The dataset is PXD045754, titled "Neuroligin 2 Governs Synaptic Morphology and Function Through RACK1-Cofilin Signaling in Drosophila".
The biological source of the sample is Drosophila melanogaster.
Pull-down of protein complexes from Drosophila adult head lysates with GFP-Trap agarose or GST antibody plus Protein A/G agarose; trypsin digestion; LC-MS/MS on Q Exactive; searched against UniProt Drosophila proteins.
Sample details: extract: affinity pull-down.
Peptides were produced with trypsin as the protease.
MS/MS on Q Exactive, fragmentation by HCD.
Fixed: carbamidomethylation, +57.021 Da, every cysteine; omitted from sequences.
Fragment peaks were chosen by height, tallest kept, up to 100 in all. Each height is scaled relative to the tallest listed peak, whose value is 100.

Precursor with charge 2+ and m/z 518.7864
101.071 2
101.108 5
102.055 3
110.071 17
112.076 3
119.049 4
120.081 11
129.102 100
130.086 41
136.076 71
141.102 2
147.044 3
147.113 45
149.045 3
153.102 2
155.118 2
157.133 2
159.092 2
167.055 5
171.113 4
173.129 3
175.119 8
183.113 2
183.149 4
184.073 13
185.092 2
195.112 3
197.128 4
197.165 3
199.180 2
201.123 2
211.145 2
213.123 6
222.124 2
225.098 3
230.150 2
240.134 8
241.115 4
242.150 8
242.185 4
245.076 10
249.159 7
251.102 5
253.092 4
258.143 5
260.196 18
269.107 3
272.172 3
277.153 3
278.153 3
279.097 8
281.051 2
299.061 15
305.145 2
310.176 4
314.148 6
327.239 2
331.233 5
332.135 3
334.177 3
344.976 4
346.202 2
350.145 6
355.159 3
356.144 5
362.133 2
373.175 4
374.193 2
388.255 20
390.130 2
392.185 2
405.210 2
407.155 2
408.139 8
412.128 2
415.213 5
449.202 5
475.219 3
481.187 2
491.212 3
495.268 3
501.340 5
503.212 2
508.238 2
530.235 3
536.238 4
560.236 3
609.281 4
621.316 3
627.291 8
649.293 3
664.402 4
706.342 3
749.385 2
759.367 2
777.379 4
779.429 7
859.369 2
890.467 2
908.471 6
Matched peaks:
101.108,a1
102.055,immonium E
129.102,y1-H2O
130.086,y1-NH3
136.076,immonium Y
147.113,y1
171.113,internal IG
230.150,a2
240.134,b2-H2O
241.115,b2-NH3
242.150,internal IGA
242.185,y2-H2O
245.076,internal ED
249.159,internal YI-CO
251.102,internal DY-CO
258.143,b2
260.196,y2
277.153,internal YI
279.097,internal DY
331.233,y3
334.177,internal YIG
355.159,b3-H2O
356.144,b3-NH3
373.175,b3
388.255,y4
390.130,internal EDY-H2O
405.210,internal YIGA
408.139,internal EDY
449.202,internal DYIG
501.340,y5
508.238,a4
536.238,b4
664.402,y6
706.342,b6
749.385,a7
759.367,b7-H2O
777.379,b7
779.429,y7
890.467,b8
908.471,y8
Ranking:
- KEDYIGALK (99%)
PTMs: none; Chemical formula: C47H77N11O15; Theoretical neutral mass: 1035.5601 Da; Precursor error: -1.7 ppm; Share of listed intensity explained: 66%; Backbone bonds with an ion: 8 of 8; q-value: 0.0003; From protein: Carnosine dipeptidase 2, isoform A (Cndp2, Q8MT58); Species: Drosophila melanogaster; Residues whose order the peaks leave open: none